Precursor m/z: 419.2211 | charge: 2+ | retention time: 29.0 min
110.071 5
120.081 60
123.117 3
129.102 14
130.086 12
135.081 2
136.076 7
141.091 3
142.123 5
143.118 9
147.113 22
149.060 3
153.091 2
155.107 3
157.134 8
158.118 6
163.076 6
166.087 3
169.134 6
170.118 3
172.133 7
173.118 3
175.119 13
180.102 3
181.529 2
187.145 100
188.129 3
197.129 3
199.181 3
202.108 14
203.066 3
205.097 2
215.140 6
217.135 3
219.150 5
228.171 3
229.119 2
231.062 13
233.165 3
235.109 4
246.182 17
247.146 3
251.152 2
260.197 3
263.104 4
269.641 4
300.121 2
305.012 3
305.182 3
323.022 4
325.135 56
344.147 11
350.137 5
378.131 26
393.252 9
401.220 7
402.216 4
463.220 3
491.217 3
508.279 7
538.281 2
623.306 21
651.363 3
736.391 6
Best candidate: TLDDFVK
Certainty: near certain
PTMs: none | Precursor error: -0.4 ppm | Share of listed intensity explained: 60% | Backbone bonds with an ion: 6 of 6 | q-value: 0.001 | From protein: Protein disulfide-isomerase (Pdi, P54399) | Taxon: Drosophila melanogaster | Measured neutral mass: 836.428 Da
Fragment annotation:
110.071 5 unknown
120.081 60 F immonium
123.117 3 unknown
129.102 14 y1-H2O+
130.086 12 y1-NH3+
135.081 2 unknown
136.076 7 unknown
141.091 3 unknown
142.123 5 unknown
143.118 9 unknown
147.113 22 y1+
149.060 3 unknown
153.091 2 unknown
155.107 3 unknown
157.134 8 unknown
158.118 6 unknown
163.076 6 unknown
166.087 3 unknown
169.134 6 unknown
170.118 3 unknown
172.133 7 unknown
173.118 3 unknown
175.119 13 unknown
180.102 3 unknown
181.529 2 unknown
187.145 100 a2+
188.129 3 unknown
197.129 3 b2-H2O+
199.181 3 unknown
202.108 14 unknown
203.066 3 int DD-CO
205.097 2 unknown
215.140 6 b2+
217.135 3 unknown
219.150 5 int FV-CO
228.171 3 y2-H2O+
229.119 2 int LD
231.062 13 int DD
233.165 3 unknown
235.109 4 int DF-CO
246.182 17 y2+
247.146 3 int FV
251.152 2 unknown
260.197 3 unknown
263.104 4 int DF
269.641 4 unknown
300.121 2 unknown
305.012 3 unknown
305.182 3 unknown
323.022 4 unknown
325.135 56 unknown
344.147 11 int LDD
350.137 5 unknown
378.131 26 int DDF
393.252 9 y3+
401.220 7 unknown
402.216 4 unknown
463.220 3 unknown
491.217 3 int LDDF
508.279 7 y4+
538.281 2 unknown
623.306 21 y5+
651.363 3 unknown
736.391 6 y6+

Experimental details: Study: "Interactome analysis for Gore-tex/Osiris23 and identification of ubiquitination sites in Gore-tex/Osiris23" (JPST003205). The sample material stems from Drosophila melanogaster. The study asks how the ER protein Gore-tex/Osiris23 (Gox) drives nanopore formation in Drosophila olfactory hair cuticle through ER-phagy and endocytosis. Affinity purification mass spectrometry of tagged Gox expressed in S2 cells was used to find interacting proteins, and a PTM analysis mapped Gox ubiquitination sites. Experimental condition: strain: Schneider 2 (S2) cells; material: cultured cells; medium: Sf-900II serum-free medium. Peptides were produced with trypsin as the protease.